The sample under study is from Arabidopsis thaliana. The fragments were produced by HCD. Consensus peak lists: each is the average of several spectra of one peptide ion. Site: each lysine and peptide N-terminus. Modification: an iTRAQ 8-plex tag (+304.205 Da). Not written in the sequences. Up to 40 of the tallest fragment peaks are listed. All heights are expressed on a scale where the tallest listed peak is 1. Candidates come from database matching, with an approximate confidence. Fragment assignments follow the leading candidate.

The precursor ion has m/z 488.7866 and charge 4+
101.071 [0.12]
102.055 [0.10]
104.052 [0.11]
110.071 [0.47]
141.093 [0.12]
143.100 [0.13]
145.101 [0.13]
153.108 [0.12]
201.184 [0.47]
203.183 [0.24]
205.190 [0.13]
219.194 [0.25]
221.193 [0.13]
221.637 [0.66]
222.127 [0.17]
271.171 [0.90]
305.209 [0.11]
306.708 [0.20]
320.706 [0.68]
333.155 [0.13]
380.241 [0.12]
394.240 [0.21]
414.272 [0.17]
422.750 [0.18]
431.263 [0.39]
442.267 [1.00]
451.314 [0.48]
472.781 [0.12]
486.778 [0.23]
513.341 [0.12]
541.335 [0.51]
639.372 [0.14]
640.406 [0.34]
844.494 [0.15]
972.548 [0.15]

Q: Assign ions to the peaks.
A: 451.31 (y1 +K), 639.37 (y3 +GM), 442.27 (b1 +H), 221.64 (b1++), 541.34 (b2 +V), 271.17 (b2++), 640.41 (b3 +V), 320.71 (b3++), 394.24 (b4++ +F), 844.49 (b5 +G), 422.75 (b5++), 972.55 (b6 +Q), 486.78 (b6++), 414.27 (a1), 513.34 (a2), 333.16 (internal-FGQ), 101.07 (immonium Q), 102.06 (immonium E), 104.05 (immonium M), 110.07 (immonium H), 305.21 (intact tag)

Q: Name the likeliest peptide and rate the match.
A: HVVFGQVIEGMK (prob. 99%)

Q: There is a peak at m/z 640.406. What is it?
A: The peak at m/z 640.406 is assigned to b3, which represents the first 3 residues (HVV), charge 1+.

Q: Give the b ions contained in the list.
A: b1, b2, b3, b4, b5 and b6.

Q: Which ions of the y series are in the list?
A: y1 and y3.

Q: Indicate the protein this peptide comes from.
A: Peptidyl-prolyl cis-trans isomerase CYP20-3, chloroplastic (CYP20-3, P34791), residues 217 to 228.